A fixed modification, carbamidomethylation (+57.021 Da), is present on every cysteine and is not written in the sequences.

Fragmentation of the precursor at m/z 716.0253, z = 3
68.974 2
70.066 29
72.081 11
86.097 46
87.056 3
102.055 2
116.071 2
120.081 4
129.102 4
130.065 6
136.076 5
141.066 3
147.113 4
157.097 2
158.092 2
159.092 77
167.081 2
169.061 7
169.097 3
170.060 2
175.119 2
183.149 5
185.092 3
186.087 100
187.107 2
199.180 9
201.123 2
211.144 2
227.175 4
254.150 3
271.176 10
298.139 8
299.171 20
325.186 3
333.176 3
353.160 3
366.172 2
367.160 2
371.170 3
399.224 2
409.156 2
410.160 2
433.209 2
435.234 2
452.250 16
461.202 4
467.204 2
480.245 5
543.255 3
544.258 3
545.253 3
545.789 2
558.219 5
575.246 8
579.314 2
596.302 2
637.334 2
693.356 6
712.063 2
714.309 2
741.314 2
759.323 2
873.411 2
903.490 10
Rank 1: ANIPAEYNPSWPINVFGEK (prob. 99%)
Molecular formula: C100H144N24O29; Mass error: +0.4 ppm; Share of listed intensity explained: 85%; Backbone bonds with an ion: 10 of 18; Source protein: Oxidoreductase (CNAG_03983, J9VH48); Protein's organism: Cryptococcus neoformans; Observed mass: 2145.054 Da
Peak labels: 70.066: P immonium, 72.081: V immonium, 86.097: L/I immonium, 87.056: N immonium, 102.055: E immonium, 120.081: F immonium, 129.102: y1-H2O, 136.076: Y immonium, 147.113: y1, 157.097: internal PS-CO, 158.092: a2, 159.092: W immonium, 167.081: internal PS-H2O, 169.061: b2-NH3, 169.097: internal PA, 183.149: internal IP-CO, 185.092: internal PS, 186.087: b2, 211.144: internal IP, 271.176: a3, 298.139: internal PAE, 299.171: b3, 325.186: internal NIP, 333.176: y3, 353.160: internal PSW-H2O, 371.170: internal PSW, 433.209: internal VFGE, 452.250: y8++, 461.202: internal PAEY, 480.245: y4, 575.246: internal PAEYN, 579.314: y5, 596.302: b6, 637.334: y11++, 693.356: y6, 873.411: b8, 903.490: y8

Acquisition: Taxon: Cryptococcus neoformans VNI. Sample conditions: strain: clinical isolate 2807 (VNI); material: cytoplasmic protein extract of yeast cells; medium: minimal medium. Peptides were produced with trypsin as the protease. Which instrument? Q Exactive HF.